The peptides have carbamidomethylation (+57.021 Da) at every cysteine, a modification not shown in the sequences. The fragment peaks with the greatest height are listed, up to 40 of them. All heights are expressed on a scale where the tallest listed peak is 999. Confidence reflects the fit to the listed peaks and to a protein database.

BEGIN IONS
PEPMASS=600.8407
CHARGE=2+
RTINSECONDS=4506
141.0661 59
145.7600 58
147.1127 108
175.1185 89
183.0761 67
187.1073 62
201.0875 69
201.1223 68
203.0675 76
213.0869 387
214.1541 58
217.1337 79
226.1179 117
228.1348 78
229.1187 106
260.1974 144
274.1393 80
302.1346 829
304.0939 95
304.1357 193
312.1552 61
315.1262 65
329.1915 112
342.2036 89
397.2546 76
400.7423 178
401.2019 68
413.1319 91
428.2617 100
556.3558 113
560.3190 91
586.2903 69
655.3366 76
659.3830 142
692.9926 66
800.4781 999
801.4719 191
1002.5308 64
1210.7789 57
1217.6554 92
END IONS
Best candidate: SDVVPFKVPGR (secure)
Monoisotopic mass: 1199.6663 Da
Precursor mass error: +0.5 ppm
Bonds covered: 7 of 10
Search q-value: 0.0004
From protein: Trifunctional enzyme subunit beta, mitochondrial (HADHB, O46629)
Precursor neutral mass: 1199.667 Da
Peak identities: 175.1185 y1 | 203.0675 b2 | 274.1393 a3 | 302.1346 b3 | 329.1915 y3 | 400.7423 y7++ | 401.2019 b4 | 428.2617 y4 | 556.3558 y5 | 800.4781 y7

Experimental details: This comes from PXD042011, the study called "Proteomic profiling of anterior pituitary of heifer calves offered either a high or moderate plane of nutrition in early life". Organism: Bos taurus. The digestion used trypsin. The peptide ions were fragmented by HCD; the mass spectrometer was Q Exactive HF.